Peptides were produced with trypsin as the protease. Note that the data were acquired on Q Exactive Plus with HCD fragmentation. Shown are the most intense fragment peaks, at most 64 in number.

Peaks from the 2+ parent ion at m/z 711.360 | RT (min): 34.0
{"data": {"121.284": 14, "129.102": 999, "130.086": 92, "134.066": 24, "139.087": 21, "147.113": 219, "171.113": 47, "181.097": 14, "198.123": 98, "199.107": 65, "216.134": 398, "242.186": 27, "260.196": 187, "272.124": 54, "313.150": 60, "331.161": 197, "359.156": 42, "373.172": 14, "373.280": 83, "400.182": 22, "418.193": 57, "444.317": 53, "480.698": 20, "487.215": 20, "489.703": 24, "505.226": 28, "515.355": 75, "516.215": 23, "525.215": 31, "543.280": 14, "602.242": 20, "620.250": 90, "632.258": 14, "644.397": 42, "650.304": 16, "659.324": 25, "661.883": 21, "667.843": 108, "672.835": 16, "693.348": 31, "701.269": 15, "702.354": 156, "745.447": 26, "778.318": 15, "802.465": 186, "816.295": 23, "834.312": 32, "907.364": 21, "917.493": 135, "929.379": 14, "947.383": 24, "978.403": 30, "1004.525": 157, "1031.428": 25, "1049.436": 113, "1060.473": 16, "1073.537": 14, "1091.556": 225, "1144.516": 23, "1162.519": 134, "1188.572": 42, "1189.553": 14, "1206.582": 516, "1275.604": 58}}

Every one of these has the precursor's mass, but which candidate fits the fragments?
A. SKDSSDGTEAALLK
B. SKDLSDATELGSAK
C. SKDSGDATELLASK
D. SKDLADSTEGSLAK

A

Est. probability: 0.99
Assigned peaks: 147.113 = y(1) | 260.196 = y(2) | 373.280 = y(3) | 444.317 = y(4) | 515.355 = y(5) | 644.397 = y(6) | 745.447 = y(7) | 802.465 = y(8) | 917.493 = y(9) | 1004.525 = y(10) | 1091.556 = y(11) | 1206.582 = y(12) | 667.843 = y(13)(2+) | 216.134 = b(2) | 331.161 = b(3) | 418.193 = b(4) | 505.226 = b(5) | 620.250 = b(6) | 778.318 = b(8) | 907.364 = b(9) | 978.403 = b(10) | 489.703 = b(10)(2+) | 1049.436 = b(11) | 1162.519 = b(12) | 1275.604 = b(13) | 129.102 = y(1)-18 | 130.086 = y(1)-17 | 242.186 = y(2)-18 | 1073.537 = y(11)-18 | 1188.572 = y(12)-18 | 1189.553 = y(12)-17 | 659.324 = y(13)-17(2+) | 198.123 = b(2)-18 | 199.107 = b(2)-17 | 313.150 = b(3)-18 | 400.182 = b(4)-18 | 487.215 = b(5)-18 | 602.242 = b(6)-18 | 480.698 = b(10)-18(2+) | 1031.428 = b(11)-18 | 516.215 = b(11)-18(2+) | 1144.516 = b(12)-18 | 702.354 = prec-18(2+) | 272.124 = internal EAA | 359.156 = internal GTEA | 373.172 = internal TEAA